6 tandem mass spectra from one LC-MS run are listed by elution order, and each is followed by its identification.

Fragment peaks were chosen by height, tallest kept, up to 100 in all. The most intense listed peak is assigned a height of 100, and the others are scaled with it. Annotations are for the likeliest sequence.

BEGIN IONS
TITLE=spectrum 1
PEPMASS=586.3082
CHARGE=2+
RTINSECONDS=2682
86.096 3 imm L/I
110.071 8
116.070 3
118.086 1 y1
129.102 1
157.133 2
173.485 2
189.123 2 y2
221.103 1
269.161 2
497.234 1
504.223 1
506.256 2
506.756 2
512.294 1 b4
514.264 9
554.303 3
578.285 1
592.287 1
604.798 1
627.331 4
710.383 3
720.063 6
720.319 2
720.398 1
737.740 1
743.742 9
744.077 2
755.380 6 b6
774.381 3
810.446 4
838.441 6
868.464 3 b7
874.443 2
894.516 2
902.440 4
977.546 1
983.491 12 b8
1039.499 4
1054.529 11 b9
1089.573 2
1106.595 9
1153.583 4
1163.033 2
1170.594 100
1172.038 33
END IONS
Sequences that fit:
  RLNQDQLDAV (99%)
Formula: C48H82N16O18
Error: +2.2 ppm
Residues the ladder does not order: R1-Q4, D5-Q6
Probable co-eluting peptide: RLEDIM(ox)QHL (2+), giving y2 269.161, b4 514.264, b6 774.381, b7 902.440, b8 1039.499

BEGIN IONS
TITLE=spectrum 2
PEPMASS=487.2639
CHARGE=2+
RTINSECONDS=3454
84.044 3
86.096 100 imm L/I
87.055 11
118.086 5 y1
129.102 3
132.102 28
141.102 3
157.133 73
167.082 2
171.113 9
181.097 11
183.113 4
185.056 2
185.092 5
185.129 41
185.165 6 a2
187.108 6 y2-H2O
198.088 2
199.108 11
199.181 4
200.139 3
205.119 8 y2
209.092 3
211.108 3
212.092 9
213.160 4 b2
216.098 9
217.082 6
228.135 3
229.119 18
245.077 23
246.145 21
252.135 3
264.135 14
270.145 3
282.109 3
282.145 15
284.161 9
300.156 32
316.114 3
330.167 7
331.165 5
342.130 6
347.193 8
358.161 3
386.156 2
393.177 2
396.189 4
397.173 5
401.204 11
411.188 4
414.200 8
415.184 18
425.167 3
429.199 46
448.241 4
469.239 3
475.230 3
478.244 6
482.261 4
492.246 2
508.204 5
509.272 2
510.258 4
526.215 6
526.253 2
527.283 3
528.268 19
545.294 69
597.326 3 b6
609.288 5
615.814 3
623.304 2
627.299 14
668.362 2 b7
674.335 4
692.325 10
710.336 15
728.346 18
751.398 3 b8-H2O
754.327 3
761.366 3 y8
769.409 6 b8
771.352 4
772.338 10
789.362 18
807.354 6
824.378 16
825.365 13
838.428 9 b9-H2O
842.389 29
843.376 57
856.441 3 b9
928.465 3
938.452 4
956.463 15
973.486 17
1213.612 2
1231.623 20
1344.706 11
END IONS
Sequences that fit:
  VIDPATATSV (90%)
  SVEIPTTNL (5%)
Formula: C42H72N10O16
Error: +0.5 ppm
Residues the ladder does not order: V1-I2, D3-T6
Probable co-eluting peptide: ALDEPTTNL (2+), giving y1 132.102, b2 185.129, y2 246.145, b3 300.156, y3 347.193, b4 429.199, y4 448.241, b5 526.253, y5 545.294, b6 627.299, y6 674.335, b7 728.346, y7 789.362, b8 842.389

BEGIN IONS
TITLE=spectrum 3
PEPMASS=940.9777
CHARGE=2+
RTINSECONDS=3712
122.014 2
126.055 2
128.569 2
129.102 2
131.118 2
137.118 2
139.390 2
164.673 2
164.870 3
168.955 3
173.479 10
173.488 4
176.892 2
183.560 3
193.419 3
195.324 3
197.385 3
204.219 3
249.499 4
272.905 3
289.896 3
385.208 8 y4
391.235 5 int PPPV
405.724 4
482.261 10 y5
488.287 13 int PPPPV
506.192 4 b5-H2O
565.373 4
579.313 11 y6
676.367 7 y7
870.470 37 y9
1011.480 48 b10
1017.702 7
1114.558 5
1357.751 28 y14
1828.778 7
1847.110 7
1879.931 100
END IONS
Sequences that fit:
  SM(ox)TSTPPPPVPPPPPPPAT (90%)
Formula: C86H133N19O26S
Error: +1.0 ppm
Residues the ladder does not order: S1-T5, P6-V10, P16-T19

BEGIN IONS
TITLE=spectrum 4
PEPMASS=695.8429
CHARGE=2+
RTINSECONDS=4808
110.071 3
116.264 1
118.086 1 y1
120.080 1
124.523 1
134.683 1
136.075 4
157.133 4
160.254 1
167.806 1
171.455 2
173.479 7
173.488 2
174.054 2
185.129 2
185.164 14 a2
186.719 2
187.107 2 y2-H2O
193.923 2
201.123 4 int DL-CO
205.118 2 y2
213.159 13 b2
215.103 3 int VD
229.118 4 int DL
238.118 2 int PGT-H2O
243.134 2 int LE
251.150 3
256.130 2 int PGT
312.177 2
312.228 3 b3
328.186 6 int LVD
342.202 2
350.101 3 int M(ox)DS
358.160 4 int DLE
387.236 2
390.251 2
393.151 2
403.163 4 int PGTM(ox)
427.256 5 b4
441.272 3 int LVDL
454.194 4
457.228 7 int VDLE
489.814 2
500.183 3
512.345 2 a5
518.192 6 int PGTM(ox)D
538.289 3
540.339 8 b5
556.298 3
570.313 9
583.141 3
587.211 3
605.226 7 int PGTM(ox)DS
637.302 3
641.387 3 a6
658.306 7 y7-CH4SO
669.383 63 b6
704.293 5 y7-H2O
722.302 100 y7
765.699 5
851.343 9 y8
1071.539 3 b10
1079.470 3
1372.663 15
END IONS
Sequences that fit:
  VLVDLEPGTM(ox)DSV (99%)
Formula: C59H99N13O23S
Error: +1.1 ppm
Residues the ladder does not order: V1-L2, P7-M10

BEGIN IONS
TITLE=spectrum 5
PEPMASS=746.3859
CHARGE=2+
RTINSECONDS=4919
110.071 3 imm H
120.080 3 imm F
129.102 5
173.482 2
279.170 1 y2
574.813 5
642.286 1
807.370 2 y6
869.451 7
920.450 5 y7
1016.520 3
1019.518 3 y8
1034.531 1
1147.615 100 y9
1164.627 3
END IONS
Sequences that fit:
  MNVKVLDFEHFL (90%)
Formula: C70H106N16O18S
Error: -1.3 ppm
Residues the ladder does not order: M1-V3, D7-H10, F11-L12

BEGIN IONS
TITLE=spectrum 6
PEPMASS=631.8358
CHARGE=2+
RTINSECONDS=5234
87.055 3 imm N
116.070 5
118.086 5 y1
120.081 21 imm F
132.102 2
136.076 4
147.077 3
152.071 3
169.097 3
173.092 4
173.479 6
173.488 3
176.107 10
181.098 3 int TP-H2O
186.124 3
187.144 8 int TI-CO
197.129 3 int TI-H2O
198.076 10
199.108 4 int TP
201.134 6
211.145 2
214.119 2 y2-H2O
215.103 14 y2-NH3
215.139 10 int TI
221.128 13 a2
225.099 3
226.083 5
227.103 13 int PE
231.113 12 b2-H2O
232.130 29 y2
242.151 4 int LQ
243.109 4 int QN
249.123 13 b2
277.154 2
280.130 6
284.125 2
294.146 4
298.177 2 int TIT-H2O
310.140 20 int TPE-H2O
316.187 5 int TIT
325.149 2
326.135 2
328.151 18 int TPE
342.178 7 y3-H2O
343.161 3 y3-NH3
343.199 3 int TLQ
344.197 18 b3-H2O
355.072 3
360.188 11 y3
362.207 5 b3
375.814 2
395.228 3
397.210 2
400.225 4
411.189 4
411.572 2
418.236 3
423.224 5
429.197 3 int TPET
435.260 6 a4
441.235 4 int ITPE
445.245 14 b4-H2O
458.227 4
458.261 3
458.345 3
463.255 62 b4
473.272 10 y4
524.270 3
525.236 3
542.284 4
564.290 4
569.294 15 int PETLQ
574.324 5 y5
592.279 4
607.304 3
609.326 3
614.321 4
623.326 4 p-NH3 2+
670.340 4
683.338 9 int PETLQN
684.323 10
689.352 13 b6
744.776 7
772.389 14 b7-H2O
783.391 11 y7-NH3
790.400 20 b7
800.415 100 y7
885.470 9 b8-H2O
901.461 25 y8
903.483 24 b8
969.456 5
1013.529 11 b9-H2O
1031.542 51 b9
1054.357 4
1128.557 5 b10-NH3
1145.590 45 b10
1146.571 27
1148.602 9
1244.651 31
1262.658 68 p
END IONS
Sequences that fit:
  FTITPETLQNV (99%)
Formula: C57H91N13O19
Error: +1.3 ppm
Residues the ladder does not order: F1-T2, P5-E6

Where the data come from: The biological material was derived from Homo sapiens. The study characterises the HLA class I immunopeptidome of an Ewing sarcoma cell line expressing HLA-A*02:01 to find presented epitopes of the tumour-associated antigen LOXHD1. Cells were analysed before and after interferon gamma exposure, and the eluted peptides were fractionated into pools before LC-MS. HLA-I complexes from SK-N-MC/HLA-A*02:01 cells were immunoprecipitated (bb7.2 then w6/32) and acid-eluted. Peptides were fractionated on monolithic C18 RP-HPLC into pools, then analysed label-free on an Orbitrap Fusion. Conditions of this sample: run type: fraction series; strain: SK-N-MC expressing HLA-A*02:01; material: cells; health: Ewing sarcoma; treatment: untreated; extract: HLA class I peptides (bb7.2 immunoprecipitation); fraction: 5. Keep in mind that nobody digested this sample with a protease before measuring it. Acquired on Orbitrap Fusion.